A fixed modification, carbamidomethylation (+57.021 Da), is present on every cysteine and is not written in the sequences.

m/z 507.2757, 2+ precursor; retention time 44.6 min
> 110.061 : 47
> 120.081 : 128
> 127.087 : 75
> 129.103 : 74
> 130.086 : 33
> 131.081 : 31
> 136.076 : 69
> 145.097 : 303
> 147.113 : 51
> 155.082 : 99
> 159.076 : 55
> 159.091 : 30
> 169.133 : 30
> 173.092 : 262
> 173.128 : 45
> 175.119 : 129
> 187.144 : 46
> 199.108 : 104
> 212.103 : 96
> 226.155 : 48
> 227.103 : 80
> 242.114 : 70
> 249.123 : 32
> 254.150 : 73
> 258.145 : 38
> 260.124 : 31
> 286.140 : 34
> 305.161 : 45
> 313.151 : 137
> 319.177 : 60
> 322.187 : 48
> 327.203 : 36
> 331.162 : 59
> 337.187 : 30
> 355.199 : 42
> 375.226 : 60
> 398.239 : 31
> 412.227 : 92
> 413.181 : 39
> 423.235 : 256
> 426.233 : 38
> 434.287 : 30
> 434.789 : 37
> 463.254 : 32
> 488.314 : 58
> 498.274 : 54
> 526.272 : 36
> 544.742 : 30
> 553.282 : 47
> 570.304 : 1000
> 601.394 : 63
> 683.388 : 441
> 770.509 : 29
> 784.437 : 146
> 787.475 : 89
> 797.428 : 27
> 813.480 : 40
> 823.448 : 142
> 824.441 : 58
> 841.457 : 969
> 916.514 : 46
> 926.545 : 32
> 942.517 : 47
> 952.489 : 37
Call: ATGTIFTFR
Assignment confidence: firm, 99%
Other candidates: n/a
PTMs: none | Elemental formula: C47H72N12O13 | Matched intensity: 72% | Bonds covered: 7 of 8 | Protein match: Plasma serine protease inhibitor (SERPINA5, P05154) | Organism: Homo sapiens | Order taken from the database: A1-T2
Peak identities:
> 110.061 : 47 = n/a
> 120.081 : 128 = imm. F
> 127.087 : 75 = n/a
> 129.103 : 74 = n/a
> 130.086 : 33 = n/a
> 131.081 : 31 = internal TG-CO
> 136.076 : 69 = n/a
> 145.097 : 303 = a2
> 147.113 : 51 = n/a
> 155.082 : 99 = b2-H2O
> 159.076 : 55 = internal TG
> 159.091 : 30 = n/a
> 169.133 : 30 = n/a
> 173.092 : 262 = b2
> 173.128 : 45 = n/a
> 175.119 : 129 = y1
> 187.144 : 46 = n/a
> 199.108 : 104 = n/a
> 212.103 : 96 = b3-H2O
> 226.155 : 48 = n/a
> 227.103 : 80 = n/a
> 242.114 : 70 = internal TGT-H2O
> 249.123 : 32 = internal FT
> 254.150 : 73 = n/a
> 258.145 : 38 = n/a
> 260.124 : 31 = internal TGT
> 286.140 : 34 = n/a
> 305.161 : 45 = y2-NH3
> 313.151 : 137 = b4-H2O
> 319.177 : 60 = n/a
> 322.187 : 48 = y2
> 327.203 : 36 = n/a
> 331.162 : 59 = b4
> 337.187 : 30 = n/a
> 355.199 : 42 = n/a
> 375.226 : 60 = n/a
> 398.239 : 31 = n/a
> 412.227 : 92 = y7-H2O++
> 413.181 : 39 = n/a
> 423.235 : 256 = y3
> 426.233 : 38 = b5-H2O
> 434.287 : 30 = n/a
> 434.789 : 37 = n/a
> 463.254 : 32 = internal TIFT
> 488.314 : 58 = n/a
> 498.274 : 54 = precursor-H2O++
> 526.272 : 36 = n/a
> 544.742 : 30 = n/a
> 553.282 : 47 = y4-NH3
> 570.304 : 1000 = y4
> 601.394 : 63 = n/a
> 683.388 : 441 = y5
> 770.509 : 29 = n/a
> 784.437 : 146 = y6
> 787.475 : 89 = n/a
> 797.428 : 27 = n/a
> 813.480 : 40 = n/a
> 823.448 : 142 = y7-H2O
> 824.441 : 58 = n/a
> 841.457 : 969 = y7
> 916.514 : 46 = n/a
> 926.545 : 32 = n/a
> 942.517 : 47 = n/a
> 952.489 : 37 = n/a

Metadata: Biological source: Homo sapiens. MS2 fragmentation method: HCD.